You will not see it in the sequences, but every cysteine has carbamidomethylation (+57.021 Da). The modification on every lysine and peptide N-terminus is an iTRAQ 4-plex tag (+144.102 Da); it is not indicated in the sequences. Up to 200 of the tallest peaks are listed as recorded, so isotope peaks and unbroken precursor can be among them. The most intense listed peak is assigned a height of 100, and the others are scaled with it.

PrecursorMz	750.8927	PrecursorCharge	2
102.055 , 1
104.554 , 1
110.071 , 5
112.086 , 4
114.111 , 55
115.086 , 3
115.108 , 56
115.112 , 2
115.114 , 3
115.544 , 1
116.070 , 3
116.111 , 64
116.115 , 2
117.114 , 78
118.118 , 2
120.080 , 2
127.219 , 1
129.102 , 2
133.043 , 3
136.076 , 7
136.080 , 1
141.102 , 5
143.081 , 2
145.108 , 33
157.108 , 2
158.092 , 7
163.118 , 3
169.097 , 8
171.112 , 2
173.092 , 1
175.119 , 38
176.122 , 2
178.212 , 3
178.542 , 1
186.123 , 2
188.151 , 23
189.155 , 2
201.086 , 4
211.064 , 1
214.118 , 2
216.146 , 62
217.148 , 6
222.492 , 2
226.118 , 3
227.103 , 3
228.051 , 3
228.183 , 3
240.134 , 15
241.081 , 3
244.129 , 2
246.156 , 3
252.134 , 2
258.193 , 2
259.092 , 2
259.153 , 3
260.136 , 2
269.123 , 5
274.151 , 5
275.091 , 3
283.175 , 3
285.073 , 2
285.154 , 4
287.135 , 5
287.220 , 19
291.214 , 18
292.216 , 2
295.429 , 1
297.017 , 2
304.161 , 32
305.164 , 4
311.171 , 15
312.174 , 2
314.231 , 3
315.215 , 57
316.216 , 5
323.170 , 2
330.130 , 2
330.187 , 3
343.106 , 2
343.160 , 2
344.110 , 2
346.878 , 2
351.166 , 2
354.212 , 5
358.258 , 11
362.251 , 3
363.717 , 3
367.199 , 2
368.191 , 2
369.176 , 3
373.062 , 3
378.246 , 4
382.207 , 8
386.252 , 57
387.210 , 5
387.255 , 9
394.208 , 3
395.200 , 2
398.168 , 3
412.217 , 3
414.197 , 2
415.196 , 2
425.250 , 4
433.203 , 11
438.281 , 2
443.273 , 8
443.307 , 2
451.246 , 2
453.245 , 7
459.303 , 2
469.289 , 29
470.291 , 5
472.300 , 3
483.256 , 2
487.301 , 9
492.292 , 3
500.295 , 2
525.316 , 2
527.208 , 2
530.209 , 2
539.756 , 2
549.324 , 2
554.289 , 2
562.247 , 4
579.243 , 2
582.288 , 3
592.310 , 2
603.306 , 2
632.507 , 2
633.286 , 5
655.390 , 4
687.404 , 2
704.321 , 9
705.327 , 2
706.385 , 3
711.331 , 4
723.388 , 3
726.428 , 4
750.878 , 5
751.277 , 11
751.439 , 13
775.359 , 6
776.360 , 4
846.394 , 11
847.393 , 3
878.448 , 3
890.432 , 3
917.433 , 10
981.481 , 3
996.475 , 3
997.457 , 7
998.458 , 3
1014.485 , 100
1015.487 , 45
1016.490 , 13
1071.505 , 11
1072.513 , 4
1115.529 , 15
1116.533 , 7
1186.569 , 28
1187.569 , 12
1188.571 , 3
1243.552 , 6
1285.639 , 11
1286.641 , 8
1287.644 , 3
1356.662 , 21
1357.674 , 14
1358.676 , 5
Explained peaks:
| m/z | ion |
|---|---|
| 175.119 | y1 |
| 304.161 | y2 |
| 433.203 | y3 |
| 562.247 | y4 |
| 633.286 | y5 |
| 704.321 | y6 |
| 775.359 | y7 |
| 846.394 | y8 |
| 917.433 | y9 |
| 1014.485 | y10 |
| 1115.529 | y11 |
| 1186.569 | y12 |
| 1285.639 | y13 |
| 216.146 | b1 |
| 315.215 | b2 |
| 386.252 | b3 |
| 487.301 | b4 |
| 655.390 | b6 |
| 726.428 | b7 |
| 157.108 | y1-H2O |
| 158.092 | y1-NH3 |
| 287.135 | y2-NH3 |
| 415.196 | y3-H2O |
| 996.475 | y10-H2O |
| 997.457 | y10-NH3 |
| 469.289 | b4-H2O |
| 188.151 | a1 |
| 287.220 | a2 |
| 358.258 | a3 |
| 459.303 | a4 |
| 115.086 | int AA-CO |
| 141.102 | int PA-CO |
| 143.081 | int AA |
| 169.097 | int PA |
| 171.112 | int VA |
| 173.092 | int AT |
| 201.086 | int AE |
| 214.118 | int AAA |
| 240.134 | int PAA |
| 241.081 | int EE-H2O |
| 259.092 | int EE |
| 285.154 | int AAAA |
| 311.171 | int PAAA |
| 330.130 | int AEE |
| 343.160 | int AAAE |
| 382.207 | int PAAAA |
| 453.245 | int PAAAAA |
| 102.055 | imm(E) |
| 112.086 | imm(R-NH3) |
| 145.108 | intact tag |
| 114.111 | reporter ion |
| 115.108 | reporter ion |
| 115.112 | reporter ion |
| 115.114 | reporter ion |
| 116.111 | reporter ion |
| 116.115 | reporter ion |
| 117.114 | reporter ion |
| 118.118 | reporter ion 13C |
| 176.122 | y1 13C |
| 189.155 | a1 13C |
| 217.148 | b1 13C |
| 305.164 | y2 13C |
| 312.174 | int PAAA 13C |
| 316.216 | b2 13C |
| 387.255 | b3 13C |
| 470.291 | b4-H2O 13C |
| 705.327 | y6 13C |
| 776.360 | y7 13C |
| 847.393 | y8 13C |
| 998.458 | y10-NH3 13C |
| 1015.487 | y10 13C |
| 1016.490 | y10 13C2 |
| 1116.533 | y11 13C |
| 1187.569 | y12 13C |
| 1188.571 | y12 13C2 |
| 1286.641 | y13 13C |
| 1287.644 | y13 13C2 |
Possible sequences:
  AVATPAAAAAEEER (99%)
Formula: C60[13C]3H105N18[15N]O23 | Monoisotopic mass: 1499.7702 Da | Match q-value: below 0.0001 | Source protein: Large neutral amino acids transporter small subunit 1 (Slc7a5, Q9Z127) | Residues: 10-23 | Precursor neutral mass: 1499.771 Da

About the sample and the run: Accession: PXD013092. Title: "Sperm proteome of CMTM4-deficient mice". The sample was obtained from Mus musculus. The proteins were cleaved with trypsin. Which instrument? Q Exactive.